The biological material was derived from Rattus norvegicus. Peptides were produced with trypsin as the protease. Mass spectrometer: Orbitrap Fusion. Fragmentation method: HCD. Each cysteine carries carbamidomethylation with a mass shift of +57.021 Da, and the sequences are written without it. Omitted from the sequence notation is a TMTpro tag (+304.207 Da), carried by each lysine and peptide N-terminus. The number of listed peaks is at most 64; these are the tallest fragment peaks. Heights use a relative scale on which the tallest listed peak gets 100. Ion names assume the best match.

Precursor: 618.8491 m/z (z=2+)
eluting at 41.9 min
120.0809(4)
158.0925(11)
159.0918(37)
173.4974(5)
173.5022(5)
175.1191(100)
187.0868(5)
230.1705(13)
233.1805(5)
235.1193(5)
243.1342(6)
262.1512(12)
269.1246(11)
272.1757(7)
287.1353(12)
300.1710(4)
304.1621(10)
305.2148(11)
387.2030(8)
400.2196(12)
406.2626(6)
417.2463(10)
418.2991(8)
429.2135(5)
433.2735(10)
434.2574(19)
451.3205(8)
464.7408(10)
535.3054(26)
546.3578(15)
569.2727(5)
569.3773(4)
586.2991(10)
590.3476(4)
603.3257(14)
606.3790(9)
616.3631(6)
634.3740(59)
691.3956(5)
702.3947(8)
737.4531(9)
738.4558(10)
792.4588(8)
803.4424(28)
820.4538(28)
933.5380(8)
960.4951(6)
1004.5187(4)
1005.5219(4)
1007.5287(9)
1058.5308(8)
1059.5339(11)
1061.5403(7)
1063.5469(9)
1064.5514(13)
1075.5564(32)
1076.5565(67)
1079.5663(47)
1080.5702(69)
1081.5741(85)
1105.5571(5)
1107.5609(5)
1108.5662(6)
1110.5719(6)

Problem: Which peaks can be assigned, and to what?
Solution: y1 +R 175.12; y2 +E 304.16; y3 +L 417.25; y4 +W 603.33; y5 +V 702.39; y6 +T 803.44; b1 +E 434.26; b2 +T 535.31; b3 +V 634.37; b4 +W 820.45; b5 +L 933.54; y1-NH3 158.09; y2-NH3 287.14; y3-NH3 400.22; y4-NH3 586.30; b3-H2O 616.36; a1 406.26; a3 606.38; a4 792.46; int(LE) 243.13; int(WL-CO) 272.18; int(WL) 300.17; int(TVW) 387.20; int(WLE) 429.21; imm W 159.09; tag ion 305.21

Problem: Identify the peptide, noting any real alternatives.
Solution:
  ETVWLER - 0.99

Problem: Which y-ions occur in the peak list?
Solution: y1, y2, y3, y4, y5 and y6.

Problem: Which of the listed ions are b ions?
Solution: b1, b2, b3, b4 and b5.